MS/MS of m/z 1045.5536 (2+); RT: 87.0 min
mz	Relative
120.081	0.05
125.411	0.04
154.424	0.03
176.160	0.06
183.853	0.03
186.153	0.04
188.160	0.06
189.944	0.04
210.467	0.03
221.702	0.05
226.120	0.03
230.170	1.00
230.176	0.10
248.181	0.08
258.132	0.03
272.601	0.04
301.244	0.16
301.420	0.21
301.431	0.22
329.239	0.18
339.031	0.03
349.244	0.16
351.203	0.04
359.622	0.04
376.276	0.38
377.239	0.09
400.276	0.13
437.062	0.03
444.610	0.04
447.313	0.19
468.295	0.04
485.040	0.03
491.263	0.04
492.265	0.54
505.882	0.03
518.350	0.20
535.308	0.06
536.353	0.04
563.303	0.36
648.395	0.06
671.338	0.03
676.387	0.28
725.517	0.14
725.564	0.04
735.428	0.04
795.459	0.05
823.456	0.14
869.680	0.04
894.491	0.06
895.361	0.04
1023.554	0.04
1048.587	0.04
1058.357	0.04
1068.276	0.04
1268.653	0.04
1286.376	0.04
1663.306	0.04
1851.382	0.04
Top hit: (+229.16)-FN(+0.98)ALFAQGNYSEAAK(+229.16), secure, 99%
Modifications: a TMT 6/10/11-plex tag on the N-terminus, deamidation on N2 and a TMT 6/10/11-plex tag on K15
Share of listed intensity explained: 58%
Bonds covered: 9 of 14
Neutral mass: 2089.093 Da
Order not fixed by the main ion series: Q7-E12
Ions assigned: {"376.276": "y1", "447.313": "y2", "518.350": "y3", "377.239": "b1", "492.265": "b2", "563.303": "b3", "676.387": "b4", "823.456": "b5", "894.491": "b6", "349.244": "a1", "535.308": "a3", "648.395": "a4", "795.459": "a5", "120.081": "imm(F)", "230.170": "whole tag"}

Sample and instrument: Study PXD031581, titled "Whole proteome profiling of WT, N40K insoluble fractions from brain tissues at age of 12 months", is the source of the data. Sample species: Mus musculus. The digest was prepared with trypsin. The fragmentation method was HCD, and the measurements were made on Q Exactive HF.